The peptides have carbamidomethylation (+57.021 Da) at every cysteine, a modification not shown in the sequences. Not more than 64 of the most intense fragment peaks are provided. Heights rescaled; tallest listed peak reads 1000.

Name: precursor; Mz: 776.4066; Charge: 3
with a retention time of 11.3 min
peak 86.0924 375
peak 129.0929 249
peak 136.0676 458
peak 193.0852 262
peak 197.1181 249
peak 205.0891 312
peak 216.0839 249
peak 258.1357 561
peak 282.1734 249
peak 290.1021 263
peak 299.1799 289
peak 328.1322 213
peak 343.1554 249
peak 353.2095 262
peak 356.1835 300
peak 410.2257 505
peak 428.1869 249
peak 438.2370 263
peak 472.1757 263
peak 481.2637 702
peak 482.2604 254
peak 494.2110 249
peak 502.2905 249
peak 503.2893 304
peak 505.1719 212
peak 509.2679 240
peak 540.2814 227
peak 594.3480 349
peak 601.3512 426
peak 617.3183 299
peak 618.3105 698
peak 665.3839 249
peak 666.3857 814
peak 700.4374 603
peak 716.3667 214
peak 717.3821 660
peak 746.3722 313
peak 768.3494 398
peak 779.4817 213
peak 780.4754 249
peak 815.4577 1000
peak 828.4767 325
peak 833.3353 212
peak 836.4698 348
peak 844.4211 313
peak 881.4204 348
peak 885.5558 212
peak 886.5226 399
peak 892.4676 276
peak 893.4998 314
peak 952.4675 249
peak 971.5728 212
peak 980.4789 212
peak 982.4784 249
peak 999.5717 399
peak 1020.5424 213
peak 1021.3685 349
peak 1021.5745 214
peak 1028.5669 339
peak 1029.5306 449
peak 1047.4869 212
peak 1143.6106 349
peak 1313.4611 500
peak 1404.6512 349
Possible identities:
* APLAQ[+0.9840]IAINAGYDGGVVVNEVQK | fairly high
Chemical formula: C103H167N27O34 | Calculated mass: 2326.2169 Da | Protein: Chaperonin GroEL (groEL, Q9ZN50) | Protein positions: 446-468
Annotated peaks: y4 = 503.2893 | y5 = 617.3183 | y7 = 815.4577 | y10 = 1028.5669 | y11 = 1143.6106 | b5 = 482.2604 | b7 = 666.3857 | b8 = 779.4817 | b9 = 893.4998 | b11 = 1021.5745

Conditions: Conditions of this sample: organism: Helicobacter pylori. Digestion: trypsin.